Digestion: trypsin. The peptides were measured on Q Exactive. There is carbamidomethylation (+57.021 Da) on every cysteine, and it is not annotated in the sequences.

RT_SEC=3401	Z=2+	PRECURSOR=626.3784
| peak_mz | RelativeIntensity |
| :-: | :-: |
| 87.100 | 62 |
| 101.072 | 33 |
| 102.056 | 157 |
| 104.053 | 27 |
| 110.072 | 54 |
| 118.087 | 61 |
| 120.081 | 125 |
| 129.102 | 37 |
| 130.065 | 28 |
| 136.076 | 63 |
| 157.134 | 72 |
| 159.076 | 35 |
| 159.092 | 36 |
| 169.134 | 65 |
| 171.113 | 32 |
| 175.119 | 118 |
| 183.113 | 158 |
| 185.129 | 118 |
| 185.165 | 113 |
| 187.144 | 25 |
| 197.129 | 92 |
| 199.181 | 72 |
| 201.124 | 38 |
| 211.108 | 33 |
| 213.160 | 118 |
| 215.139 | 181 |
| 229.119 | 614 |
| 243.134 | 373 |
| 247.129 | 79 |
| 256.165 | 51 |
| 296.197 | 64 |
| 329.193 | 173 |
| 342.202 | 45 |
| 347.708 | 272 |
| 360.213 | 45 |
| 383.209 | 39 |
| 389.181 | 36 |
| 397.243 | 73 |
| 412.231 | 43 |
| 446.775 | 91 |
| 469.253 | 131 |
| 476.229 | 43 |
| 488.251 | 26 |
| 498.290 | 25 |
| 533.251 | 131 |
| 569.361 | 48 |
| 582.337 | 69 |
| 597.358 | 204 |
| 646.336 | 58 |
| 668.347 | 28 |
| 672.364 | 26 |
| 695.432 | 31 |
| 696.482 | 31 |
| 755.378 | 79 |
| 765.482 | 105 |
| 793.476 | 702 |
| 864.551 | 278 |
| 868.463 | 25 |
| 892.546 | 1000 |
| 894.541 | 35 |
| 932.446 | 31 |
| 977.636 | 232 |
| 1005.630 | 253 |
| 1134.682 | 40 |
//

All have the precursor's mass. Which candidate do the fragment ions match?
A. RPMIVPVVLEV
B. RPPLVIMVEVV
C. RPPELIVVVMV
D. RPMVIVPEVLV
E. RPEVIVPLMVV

RPMIVPVVLEV, choice A.

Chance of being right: 99%
Identified fragments:
102.056 → imm. E
104.053 → imm. M
118.087 → y1
169.134 → int. VP-CO
185.165 → int. IV-CO
197.129 → int. VP
213.160 → int. IV
215.139 → int. LE-CO
229.119 → y2-H2O
243.134 → int. LE
247.129 → y2
296.197 → int. VPV
342.202 → y3-H2O
347.708 → b6^2
360.213 → y3
397.243 → b7^2
446.775 → b8^2
498.290 → b4
569.361 → a5
597.358 → b5
765.482 → a7
793.476 → b7
864.551 → a8
892.546 → b8
977.636 → a9
1005.630 → b9
1134.682 → b10